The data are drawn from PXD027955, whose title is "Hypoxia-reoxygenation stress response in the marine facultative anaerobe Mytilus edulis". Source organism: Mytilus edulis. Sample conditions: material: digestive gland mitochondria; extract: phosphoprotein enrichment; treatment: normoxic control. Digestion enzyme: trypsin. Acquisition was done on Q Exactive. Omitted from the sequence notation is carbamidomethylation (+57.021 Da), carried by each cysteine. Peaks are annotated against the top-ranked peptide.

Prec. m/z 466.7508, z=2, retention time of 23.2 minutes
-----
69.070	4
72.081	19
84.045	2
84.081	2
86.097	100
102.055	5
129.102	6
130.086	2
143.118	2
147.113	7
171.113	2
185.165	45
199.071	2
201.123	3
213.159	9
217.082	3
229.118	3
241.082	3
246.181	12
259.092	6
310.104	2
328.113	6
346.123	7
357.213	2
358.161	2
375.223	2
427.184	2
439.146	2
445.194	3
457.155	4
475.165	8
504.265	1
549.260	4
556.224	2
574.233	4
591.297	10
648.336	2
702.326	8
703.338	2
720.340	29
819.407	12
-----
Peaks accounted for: {"immonium V": 72.081, "immonium E-H2O": 84.045, "immonium K-NH3": 84.081, "immonium L/I": 86.097, "immonium E": 102.055, "y1-H2O": 129.102, "y1-NH3": 130.086, "y1": 147.113, "a2": 185.165, "ES-H2O internal": 199.071, "VE-CO internal": 201.123, "b2": 213.159, "ES internal": 217.082, "VE internal": 229.118, "EE-H2O internal": 241.082, "y2": 246.181, "EE internal": 259.092, "ESE-H2O internal": 328.113, "ESE internal": 346.123, "y3-H2O": 357.213, "EEV internal": 358.161, "y3": 375.223, "VESE internal": 445.194, "ESEE internal": 475.165, "y4": 504.265, "y5": 591.297, "y6-H2O": 702.326, "y6": 720.340, "y7": 819.407}
First choice: IVESEEVK - 0.99
Modified residues: none | Chemical formula: C40H69N9O16 | Intensity explained: 91% | Bonds covered: 7 of 7 | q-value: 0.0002 | Order not shown by the fragments: none